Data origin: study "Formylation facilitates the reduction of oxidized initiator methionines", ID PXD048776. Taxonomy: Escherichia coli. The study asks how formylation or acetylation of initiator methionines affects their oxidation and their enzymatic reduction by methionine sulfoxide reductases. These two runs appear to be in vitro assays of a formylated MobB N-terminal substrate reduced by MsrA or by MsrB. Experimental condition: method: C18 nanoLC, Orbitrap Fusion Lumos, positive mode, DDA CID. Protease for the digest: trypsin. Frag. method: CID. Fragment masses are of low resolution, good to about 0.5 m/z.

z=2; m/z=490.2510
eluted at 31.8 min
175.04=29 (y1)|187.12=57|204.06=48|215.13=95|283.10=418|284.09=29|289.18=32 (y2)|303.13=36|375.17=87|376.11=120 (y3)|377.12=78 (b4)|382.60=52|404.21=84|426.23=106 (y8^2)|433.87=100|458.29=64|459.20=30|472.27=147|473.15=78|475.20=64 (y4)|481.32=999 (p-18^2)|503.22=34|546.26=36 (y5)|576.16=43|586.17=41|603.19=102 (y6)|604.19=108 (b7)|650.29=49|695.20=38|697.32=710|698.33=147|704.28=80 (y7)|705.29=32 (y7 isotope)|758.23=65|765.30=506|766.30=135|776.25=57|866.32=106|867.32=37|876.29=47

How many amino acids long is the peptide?
Residues: 10.

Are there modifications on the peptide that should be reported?
None.

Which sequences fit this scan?
GAFTGAVSNR, probability 99%

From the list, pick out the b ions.
b4 and b7.

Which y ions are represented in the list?
y1, y2, y3, y4, y5, y6, y7 and y8.